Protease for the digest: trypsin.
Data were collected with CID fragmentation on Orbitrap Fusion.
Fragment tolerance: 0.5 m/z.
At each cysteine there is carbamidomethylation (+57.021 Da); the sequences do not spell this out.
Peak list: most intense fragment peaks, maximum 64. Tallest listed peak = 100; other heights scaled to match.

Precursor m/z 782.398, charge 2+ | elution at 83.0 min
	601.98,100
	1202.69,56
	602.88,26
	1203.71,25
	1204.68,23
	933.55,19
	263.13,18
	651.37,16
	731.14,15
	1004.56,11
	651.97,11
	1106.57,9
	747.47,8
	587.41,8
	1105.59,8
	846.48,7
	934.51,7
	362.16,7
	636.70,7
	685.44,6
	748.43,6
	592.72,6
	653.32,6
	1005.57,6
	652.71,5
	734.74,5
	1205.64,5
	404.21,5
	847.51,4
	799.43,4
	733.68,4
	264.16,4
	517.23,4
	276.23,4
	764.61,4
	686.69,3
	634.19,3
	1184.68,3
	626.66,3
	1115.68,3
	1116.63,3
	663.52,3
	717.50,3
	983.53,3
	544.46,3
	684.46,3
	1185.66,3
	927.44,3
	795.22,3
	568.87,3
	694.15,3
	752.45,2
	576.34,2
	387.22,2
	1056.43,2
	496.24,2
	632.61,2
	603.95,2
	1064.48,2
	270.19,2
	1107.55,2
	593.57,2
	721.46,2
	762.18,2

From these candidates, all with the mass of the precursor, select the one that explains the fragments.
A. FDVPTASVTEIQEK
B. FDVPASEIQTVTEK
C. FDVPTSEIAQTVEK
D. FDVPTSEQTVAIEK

A. The b and y ion matches total 13 for A, 7 for B, 9 for C and 9 for D.

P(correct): 99%
Marked peaks: 263.13 [b(2)], 276.23 [y(2)], 362.16 [b(3)], 387.22 [y(3)-17], 404.21 [y(3)], 517.23 [y(4)], 601.98 [y(11)^2], 651.37 [y(12)^2], 747.47 [y(6)], 799.43 [b(8)-18], 846.48 [y(7)], 847.51 [y(7) 13C], 933.55 [y(8)], 934.51 [y(8) 13C], 1004.56 [y(9)], 1005.57 [y(9) 13C], 1105.59 [y(10)], 1184.68 [y(11)-18], 1202.69 [y(11)], 1203.71 [y(11) 13C]